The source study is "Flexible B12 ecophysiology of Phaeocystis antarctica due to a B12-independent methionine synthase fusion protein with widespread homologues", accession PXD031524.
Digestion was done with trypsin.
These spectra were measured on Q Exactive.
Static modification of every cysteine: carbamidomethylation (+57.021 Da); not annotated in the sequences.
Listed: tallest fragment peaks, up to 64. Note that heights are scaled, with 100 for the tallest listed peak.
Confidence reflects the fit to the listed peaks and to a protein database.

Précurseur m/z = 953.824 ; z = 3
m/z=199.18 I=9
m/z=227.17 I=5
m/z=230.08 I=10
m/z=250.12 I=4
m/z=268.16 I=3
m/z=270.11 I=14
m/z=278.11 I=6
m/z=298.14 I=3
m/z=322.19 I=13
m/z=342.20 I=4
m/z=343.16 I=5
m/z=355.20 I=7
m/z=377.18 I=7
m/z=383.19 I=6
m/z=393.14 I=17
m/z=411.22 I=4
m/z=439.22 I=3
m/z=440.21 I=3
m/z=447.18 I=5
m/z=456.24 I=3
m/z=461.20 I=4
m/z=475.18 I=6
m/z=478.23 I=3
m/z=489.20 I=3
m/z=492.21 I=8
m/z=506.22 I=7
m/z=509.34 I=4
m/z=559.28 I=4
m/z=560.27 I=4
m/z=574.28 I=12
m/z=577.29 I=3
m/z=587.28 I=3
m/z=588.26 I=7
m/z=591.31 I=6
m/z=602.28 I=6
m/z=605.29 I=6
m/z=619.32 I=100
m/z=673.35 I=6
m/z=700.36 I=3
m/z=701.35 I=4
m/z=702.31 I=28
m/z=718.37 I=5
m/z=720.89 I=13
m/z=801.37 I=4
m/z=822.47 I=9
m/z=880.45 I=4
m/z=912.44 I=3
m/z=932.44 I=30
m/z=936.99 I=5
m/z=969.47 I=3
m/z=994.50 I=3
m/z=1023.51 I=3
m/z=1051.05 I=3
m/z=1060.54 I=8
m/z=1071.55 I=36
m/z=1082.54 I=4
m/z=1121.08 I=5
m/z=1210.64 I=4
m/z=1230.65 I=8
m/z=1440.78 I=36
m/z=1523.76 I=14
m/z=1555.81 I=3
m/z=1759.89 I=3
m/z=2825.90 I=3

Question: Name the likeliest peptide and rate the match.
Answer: LLDNYVPGDIGFDPLGLKPTDPAEFR
Estimated confidence: very high, 99%
Competing matches: none found

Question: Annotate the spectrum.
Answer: y(13) = 1440.78; y(20)^2 = 1071.55; y(8) = 932.44; int(DNY) = 393.14; int(PGD) = 270.11; y(13)^2 = 720.89; y(2) = 322.19; int(DN) = 230.08; a(2) = 199.18; y(11) = 1230.65; y(9) = 1060.54; int(DNYV) = 492.21; int(LDNY) = 506.22; int(NYV) = 377.18; int(NY) = 278.11; int(PGDI) = 383.19; b(5)-17 = 602.28; b(21)^2 = 1121.08; int(LDN) = 343.16; y(17)^2 = 936.99; b(2) = 227.17; b(6) = 718.37; int(PLGLK) = 509.34; y(16)^2 = 880.45; b(3) = 342.20; b(6)-17 = 701.35; int(NY-28) = 250.12; b(10)-18 = 1082.54; y(14) = 1555.81; b(4)-17 = 439.22; b(4) = 456.24; int(PGDIGF) = 587.28; int(PLG) = 268.16; y(16) = 1759.89; int(PAE) = 298.14; b(6)-18 = 700.36; y(18)^2 = 994.50; b(9)-18 = 969.47; int(PGDIG) = 440.21

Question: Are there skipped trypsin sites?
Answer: The peptide contains none.